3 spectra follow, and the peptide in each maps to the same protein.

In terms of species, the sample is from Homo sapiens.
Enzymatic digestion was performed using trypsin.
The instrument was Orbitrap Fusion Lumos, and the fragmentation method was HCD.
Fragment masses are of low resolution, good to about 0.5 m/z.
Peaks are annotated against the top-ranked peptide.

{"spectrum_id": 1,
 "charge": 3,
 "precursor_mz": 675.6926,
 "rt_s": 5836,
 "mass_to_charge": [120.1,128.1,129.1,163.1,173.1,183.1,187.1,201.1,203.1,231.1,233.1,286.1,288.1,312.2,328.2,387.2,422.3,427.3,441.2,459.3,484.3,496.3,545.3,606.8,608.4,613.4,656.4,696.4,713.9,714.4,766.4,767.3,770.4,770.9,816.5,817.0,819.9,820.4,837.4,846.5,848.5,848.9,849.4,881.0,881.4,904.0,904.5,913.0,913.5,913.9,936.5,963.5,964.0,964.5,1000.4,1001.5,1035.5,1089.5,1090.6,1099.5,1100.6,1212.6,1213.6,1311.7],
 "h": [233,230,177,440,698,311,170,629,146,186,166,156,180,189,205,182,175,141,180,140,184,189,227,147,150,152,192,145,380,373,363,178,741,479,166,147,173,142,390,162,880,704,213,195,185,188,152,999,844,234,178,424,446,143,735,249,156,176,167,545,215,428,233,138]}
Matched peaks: a2 173.1; b2-H2O 183.1; b2 201.1; b3-H2O 312.2; b4 387.2; y3 422.3; y11++ 606.8; y5 608.4; y12++ 656.4; b7-H2O 696.4; y13++ 713.9; b7 714.4; y7 766.4; y7 M+1 767.3; y14++ 770.4; y15++ 819.9; y8 837.4; y16++ 848.5; y17-H2O++ 904.0; y17++ 913.0; y18++ 964.0; y9 1000.4; y9 M+1 1001.5; y10 1099.5; y10 M+1 1100.6; y11 1212.6; y11 M+1 1213.6; y12 1311.7
Top hit: VTEGVLDVIVYASAADKM[+15.9949]K (prob. 99%)

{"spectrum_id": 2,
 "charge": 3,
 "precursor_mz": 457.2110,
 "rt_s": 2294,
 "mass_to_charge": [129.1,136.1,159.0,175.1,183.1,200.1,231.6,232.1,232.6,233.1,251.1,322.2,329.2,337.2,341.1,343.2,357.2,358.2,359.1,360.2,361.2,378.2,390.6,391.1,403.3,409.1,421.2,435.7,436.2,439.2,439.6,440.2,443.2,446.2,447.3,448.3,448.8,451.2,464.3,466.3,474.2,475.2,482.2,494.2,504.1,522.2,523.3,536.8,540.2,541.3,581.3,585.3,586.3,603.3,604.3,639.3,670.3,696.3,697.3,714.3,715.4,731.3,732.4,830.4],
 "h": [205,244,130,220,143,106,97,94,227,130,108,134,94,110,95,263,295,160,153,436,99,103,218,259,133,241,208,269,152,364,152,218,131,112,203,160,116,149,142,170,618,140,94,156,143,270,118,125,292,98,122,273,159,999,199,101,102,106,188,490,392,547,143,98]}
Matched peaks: imm. Y 136.1; b2 159.0; y1 175.1; b3 322.2; y3 360.2; y3 M+1 361.2; b4-H2O 391.1; b4 409.1; b8++ 448.8; y4 474.2; y4 M+1 475.2; b5-H2O 522.2; b5-H2O M+1 523.3; b5 540.2; b5 M+1 541.3; y5-H2O 585.3; y5 603.3; y5 M+1 604.3; b6 639.3; y6-NH3 714.3; y6 731.3; y6 M+1 732.4; y7 830.4
Top hit: TGYSMVQENGQR (prob. 99%)

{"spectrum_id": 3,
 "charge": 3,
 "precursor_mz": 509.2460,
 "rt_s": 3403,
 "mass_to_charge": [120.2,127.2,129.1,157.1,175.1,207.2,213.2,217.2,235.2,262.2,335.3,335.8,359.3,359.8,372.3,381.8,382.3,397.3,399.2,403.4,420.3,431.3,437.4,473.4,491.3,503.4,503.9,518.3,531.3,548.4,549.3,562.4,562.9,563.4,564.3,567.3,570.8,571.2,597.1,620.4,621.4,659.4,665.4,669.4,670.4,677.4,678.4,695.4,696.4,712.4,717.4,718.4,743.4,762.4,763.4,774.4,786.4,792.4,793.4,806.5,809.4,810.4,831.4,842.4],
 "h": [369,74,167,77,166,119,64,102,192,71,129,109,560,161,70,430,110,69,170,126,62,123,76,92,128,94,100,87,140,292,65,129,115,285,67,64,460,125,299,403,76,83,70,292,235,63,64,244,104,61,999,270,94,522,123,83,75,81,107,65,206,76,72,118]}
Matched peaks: imm. F 120.2; y1-H2O 157.1; y1 175.1; a3 335.3; y6++ 359.3; y3 403.4; b4 420.3; b9-H2O++ 473.4; p-H2O+++ 503.4; b5-NH3 531.3; b5 548.4; b5 M+1 549.3; b10++ 562.4; y4 563.4; y4 M+1 564.3; y5 620.4; y5 M+1 621.4; b6-H2O 677.4; b6-NH3 678.4; b6 695.4; b6 M+1 696.4; y6 717.4; y6 M+1 718.4; b7 809.4; b7 M+1 810.4; y7 831.4
Top hit: KSFGQFNPGC[+57.0215]VER (prob. 99%)

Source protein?
RNA-binding protein 47 (RBM47, A0AV96).

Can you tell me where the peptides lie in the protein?
TGYSMVQENGQR (42-53), VTEGVLDVIVYASAADKMK (174-192), KSFGQFNPGCVER (264-276).

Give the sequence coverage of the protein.
7% (44 of 593 residues).